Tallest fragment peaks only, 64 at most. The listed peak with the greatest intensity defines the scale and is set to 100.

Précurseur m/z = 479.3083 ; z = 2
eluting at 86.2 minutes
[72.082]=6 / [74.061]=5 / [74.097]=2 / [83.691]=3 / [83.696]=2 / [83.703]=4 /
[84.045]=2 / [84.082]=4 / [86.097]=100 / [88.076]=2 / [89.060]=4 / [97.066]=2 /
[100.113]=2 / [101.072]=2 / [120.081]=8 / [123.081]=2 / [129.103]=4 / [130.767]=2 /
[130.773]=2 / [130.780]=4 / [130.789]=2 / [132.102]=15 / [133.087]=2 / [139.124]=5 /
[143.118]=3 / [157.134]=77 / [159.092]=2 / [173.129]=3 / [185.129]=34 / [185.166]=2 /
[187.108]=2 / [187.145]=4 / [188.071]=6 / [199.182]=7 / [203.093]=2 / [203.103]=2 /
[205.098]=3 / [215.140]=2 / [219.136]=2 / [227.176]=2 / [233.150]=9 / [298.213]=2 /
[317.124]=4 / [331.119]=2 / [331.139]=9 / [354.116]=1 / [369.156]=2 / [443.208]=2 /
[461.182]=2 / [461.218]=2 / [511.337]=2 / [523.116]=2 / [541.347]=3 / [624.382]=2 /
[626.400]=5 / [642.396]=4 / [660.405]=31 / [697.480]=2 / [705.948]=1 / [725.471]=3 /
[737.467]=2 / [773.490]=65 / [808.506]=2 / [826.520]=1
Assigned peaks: 132.10 y1; 233.15 y2; 660.41 y6; 773.49 y7; 185.13 b2; 298.21 b3; 511.34 b5; 725.47 b7; 826.52 b8; 215.14 y2-H2O; 642.40 y6-H2O; 808.51 b8-H2O; 157.13 a2; 199.18 int LL-CO; 203.10 int TT; 227.18 int LL; 74.06 immonium T; 86.10 immonium L/I
Proposed peptide: ALLGRLTTL
Confidence in the match: 90%
Modified residues: none | Mass error: +0.2 ppm | Bonds covered: 5 of 8 | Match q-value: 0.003 | Source protein: Signal transducer and activator of transcription 2 (STAT2, P52630) | Residues: 219-227 | Organism: Homo sapiens | Observed mass: 956.602 Da | Order taken from the database: A1-L2, G4-R5, L6-T7

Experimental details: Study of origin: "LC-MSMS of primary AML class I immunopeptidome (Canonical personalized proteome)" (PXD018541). The sample originates from Homo sapiens. Keep in mind that nobody digested this sample with a protease before measuring it. Source instrument: Q Exactive HF.